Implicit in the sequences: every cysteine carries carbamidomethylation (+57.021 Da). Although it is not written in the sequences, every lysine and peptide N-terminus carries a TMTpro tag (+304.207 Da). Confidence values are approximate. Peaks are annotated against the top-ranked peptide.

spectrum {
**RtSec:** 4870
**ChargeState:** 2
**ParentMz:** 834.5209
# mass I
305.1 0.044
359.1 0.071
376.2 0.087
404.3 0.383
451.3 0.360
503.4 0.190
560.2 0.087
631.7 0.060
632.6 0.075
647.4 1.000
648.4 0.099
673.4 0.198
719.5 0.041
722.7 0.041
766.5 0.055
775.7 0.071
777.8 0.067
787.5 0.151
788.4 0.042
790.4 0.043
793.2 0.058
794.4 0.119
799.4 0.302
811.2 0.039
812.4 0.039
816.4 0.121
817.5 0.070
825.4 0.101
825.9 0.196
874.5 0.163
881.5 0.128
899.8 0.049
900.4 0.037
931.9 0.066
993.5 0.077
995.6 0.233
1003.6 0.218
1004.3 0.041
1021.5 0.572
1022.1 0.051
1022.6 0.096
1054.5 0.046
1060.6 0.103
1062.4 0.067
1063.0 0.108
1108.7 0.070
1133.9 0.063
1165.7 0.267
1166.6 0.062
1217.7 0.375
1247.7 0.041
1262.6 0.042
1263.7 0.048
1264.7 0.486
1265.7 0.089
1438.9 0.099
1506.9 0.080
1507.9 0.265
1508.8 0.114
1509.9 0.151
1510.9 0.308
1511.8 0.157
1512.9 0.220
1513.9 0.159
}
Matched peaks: 376.2 (a1), 404.3 (b1), 451.3 (y1), 503.4 (b2), 560.2 (b3), 647.4 (y3), 648.4 (y3 iso1), 673.4 (b4), 787.5 (b5), 788.4 (b5 iso1), 794.4 (y4), 825.4 (precursor-H2O++), 874.5 (b6), 881.5 (y5), 993.5 (a7), 995.6 (y6), 1003.6 (b7-H2O), 1021.5 (b7), 1108.7 (y7), 1165.7 (y8), 1166.6 (y8 iso1), 1217.7 (b9), 1247.7 (y9-NH3), 1264.7 (y9), 1265.7 (y9 iso1)
Top hit: VVGLNSFPVK [99%]
PTMs: only the fixed ones; Share of listed intensity explained: 60%; Neutral mass: 1667.027 Da; Residues whose order the peaks leave open: P8-V9

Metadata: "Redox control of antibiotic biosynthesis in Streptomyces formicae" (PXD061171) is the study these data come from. Sample source (organism): Streptomyces formicae. Sample details: material: whole-cell biomass; medium: SFM agar; time: 5 days growth. Digestion was done with trypsin. Acquired on Orbitrap Eclipse with CID. Fragment masses are of low resolution, good to about 0.5 m/z.